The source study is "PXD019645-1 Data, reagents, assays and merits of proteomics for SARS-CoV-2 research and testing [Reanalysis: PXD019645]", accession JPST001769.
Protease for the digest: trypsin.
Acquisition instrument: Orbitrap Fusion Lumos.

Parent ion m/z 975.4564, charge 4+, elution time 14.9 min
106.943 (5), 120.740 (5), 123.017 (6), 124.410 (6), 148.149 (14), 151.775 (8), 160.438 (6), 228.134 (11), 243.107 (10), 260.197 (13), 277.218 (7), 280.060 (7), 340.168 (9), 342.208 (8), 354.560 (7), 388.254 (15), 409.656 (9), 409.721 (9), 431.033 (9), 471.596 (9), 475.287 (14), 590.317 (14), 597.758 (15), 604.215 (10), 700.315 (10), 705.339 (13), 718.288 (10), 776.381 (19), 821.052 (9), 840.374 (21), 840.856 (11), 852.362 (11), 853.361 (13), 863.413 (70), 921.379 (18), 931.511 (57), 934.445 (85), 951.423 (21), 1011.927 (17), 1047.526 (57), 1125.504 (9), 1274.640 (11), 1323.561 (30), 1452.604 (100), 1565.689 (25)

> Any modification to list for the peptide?
Yes, the peptide carries carbamidomethylation on C15.

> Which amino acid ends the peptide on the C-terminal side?
That is lysine (K).

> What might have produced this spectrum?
{"DSLDHFHVNEEEINC(+57.02)LSLNQTENLLASADDSGAIK": 0.99}

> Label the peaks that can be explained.
228.134: internal-IN
243.107: internal-NQ
260.197: y2
388.254: y4
475.287: y5
590.317: y6
597.758: b10^2
705.339: y7
718.288: b12-NH3^2
776.381: y8
840.374: b14^2
852.362: b7
863.413: y9
934.445: y10
951.423: b8
1011.927: b17-NH3^2
1047.526: y11
1125.504: b19-NH3^2
1274.640: y13
1323.561: b11
1452.604: b12
1565.689: b13

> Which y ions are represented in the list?
y2, y4, y5, y6, y7, y8, y9, y10, y11 and y13.

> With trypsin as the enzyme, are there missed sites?
None present.

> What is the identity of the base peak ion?
m/z 1452.604: b12, the first 12 residues (DSLDHFHVNEEE), charge 1+.